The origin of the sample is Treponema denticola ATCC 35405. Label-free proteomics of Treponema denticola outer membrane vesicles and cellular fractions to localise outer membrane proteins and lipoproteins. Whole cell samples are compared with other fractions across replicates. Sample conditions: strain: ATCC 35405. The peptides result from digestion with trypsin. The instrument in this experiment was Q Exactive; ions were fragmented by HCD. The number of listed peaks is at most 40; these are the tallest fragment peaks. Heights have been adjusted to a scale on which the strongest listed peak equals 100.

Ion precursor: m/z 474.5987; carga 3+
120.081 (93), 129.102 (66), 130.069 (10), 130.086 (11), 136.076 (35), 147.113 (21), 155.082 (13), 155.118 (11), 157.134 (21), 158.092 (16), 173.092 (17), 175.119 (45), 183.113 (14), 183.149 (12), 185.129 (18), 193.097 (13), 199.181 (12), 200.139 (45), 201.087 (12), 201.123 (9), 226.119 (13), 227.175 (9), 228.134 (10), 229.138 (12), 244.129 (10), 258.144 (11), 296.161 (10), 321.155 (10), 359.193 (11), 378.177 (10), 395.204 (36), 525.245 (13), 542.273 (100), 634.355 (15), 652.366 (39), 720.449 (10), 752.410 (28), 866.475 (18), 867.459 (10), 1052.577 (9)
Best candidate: EALLKDPIFGYR [0.90]
Modified residues: none
Elemental formula: C67H104N16O18
Mass error: +2.0 ppm
Explained intensity: 61%
Protein: DUF4468 domain-containing protein (TDE_0066, Q73RM2)
Observed mass: 1420.774 Da
Residues whose order the peaks leave open: E1-A2, L3-D6, P7-I8, G10-Y11
Ion assignments:
* 120.081 = Imm-F
* 136.076 = Imm-Y
* 157.134 = int(AL-28)
* 158.092 = y1-17
* 173.092 = a2
* 175.119 = y1
* 185.129 = int(AL)
* 199.181 = int(LL-28)
* 201.087 = b2
* 227.175 = int(LL)
* 244.129 = int(KD)
* 296.161 = b3-18
* 321.155 = y2-17
* 378.177 = y3-17
* 395.204 = y3
* 525.245 = y4-17
* 542.273 = y4
* 652.366 = b6-18
* 752.410 = y6